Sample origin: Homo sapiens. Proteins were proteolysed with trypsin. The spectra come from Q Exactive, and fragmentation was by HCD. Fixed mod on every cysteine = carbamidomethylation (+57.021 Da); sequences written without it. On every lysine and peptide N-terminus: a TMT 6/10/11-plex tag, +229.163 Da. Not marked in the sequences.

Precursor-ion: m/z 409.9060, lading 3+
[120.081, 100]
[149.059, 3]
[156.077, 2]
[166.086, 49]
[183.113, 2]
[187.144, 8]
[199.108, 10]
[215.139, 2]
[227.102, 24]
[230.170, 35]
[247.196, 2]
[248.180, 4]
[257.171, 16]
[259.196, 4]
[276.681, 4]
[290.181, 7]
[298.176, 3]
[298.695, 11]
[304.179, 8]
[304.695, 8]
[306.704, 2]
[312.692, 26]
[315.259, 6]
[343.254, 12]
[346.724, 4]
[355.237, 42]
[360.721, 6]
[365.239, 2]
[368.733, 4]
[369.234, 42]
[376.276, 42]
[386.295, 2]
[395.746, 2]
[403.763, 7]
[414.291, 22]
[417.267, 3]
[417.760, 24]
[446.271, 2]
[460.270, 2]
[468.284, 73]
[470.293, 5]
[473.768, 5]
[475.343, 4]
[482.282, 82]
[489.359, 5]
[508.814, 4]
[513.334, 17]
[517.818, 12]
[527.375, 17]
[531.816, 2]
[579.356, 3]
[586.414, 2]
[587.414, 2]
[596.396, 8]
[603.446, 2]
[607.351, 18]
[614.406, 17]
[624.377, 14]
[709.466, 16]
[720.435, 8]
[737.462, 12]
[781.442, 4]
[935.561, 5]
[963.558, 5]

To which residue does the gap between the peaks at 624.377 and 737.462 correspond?
The gap comes to 113.085. The residue that fits is leucine or isoleucine (L/I), residue mass 113.084.

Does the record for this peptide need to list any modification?
No, nothing to report.

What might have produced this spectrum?
#1 RTHLPEVF | strong, 95%

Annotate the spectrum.
166.086,y1 +F
624.377,b3 +RTH
312.692,b3^2
737.462,b4 +L
369.234,b4^2
417.760,b5^2 +P
963.558,b6 +E
482.282,b6^2
531.816,b7^2 +V
470.293,b2-17
607.351,b3-17
304.179,b3-17^2
720.435,b4-17
360.721,b4-17^2
473.768,b6-17^2
709.466,a4
935.561,a6
199.108,internal PE-28
227.102,internal PE
120.081,F immonium
230.170,whole tag

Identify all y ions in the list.
y1.